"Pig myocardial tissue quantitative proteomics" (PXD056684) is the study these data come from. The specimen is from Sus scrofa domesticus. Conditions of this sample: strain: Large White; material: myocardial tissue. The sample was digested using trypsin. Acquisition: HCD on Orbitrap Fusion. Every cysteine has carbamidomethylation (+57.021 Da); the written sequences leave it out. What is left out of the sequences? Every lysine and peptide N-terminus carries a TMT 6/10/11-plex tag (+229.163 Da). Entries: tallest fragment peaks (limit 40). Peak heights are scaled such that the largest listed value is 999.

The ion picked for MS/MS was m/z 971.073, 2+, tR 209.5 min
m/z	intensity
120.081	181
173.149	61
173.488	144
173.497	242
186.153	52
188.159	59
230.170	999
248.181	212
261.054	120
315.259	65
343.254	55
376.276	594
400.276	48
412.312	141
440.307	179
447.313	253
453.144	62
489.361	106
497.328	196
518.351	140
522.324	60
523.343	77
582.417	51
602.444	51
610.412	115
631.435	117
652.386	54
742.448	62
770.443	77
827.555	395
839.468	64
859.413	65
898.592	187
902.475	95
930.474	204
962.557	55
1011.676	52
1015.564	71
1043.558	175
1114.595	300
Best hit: PIGLCCIAPVLAAK
Confidence in the match: very strong
Modified residues: only the fixed ones; Formula: C82[13C]8H155N19[15N]2O21S2; Explained intensity: 71%; Cleavages seen: 11 of 13; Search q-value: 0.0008; Observed mass: 1940.131 Da
Peak identities:
376.276	y(1)
447.313	y(2)
518.351	y(3)
631.435	y(4)
827.555	y(6)
898.592	y(7)
1011.676	y(8)
440.307	b(2)
497.328	b(3)
610.412	b(4)
770.443	b(5)
930.474	b(6)
1043.558	b(7)
1114.595	b(8)
412.312	a(2)
582.417	a(4)
742.448	a(5)
902.475	a(6)
1015.564	a(7)
962.557	precursor-NH3++
230.170	intact tag